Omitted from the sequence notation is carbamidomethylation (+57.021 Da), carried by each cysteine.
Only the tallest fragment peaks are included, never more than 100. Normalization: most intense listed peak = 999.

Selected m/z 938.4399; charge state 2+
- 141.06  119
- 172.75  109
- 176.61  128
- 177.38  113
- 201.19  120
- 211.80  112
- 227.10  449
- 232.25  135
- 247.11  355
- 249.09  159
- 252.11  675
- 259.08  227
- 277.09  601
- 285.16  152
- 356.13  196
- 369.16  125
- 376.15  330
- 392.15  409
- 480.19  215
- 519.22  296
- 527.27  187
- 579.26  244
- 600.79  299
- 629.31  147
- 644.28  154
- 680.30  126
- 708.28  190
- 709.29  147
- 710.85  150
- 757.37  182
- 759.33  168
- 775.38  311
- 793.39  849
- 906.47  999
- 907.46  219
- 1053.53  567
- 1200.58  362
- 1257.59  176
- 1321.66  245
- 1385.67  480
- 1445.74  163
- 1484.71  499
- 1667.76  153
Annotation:
392.15 y3 +M[Oxidation]EP
252.11 b2 +HN
579.26 b5 +PTE
680.30 b6 +T
793.39 b7 +I
906.47 b8 +L
1053.53 b9 +F
527.27 b9²⁺
1200.58 b10 +M[Oxidation]
600.79 b10²⁺
1257.59 b11 +G
629.31 b11²⁺
1385.67 b12 +Q
1484.71 b13 +V
227.10 y2-H2O
759.33 y7-CH4SO
775.38 b7-H2O
1321.66 b12-CH4SO
247.11 int(VM[Oxidation])
259.08 int(M[Oxidation]E-H2O)
277.09 int(M[Oxidation]E)
285.16 int(GQV)
376.15 int(VM[Oxidation]E)
480.19 int(FM[Oxidation]GQ)
Putative peptide: HNPTETILFM[Oxidation]GQVM[Oxidation]EP
Match probability: 99%
Other possibilities: none close
Chemical formula: C81H126N20O27S2 | Calculated monoisotopic mass: 1874.8543 Da | Error: +5.8 ppm | Bond coverage: 10 of 15 | Protein match: Plasminogen activator inhibitor 1 (Serpine1, P22777) | Protein positions: 387-402 | Taxon: Mus musculus | Order not fixed by the main ion series: H1-N2, P3-E5, M14-P16

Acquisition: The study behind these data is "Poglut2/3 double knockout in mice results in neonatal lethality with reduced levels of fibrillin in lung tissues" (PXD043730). Organism of origin: Mus musculus. Digestion protease: trypsin. Instrument used: Q Exactive. Fragmentation used: HCD.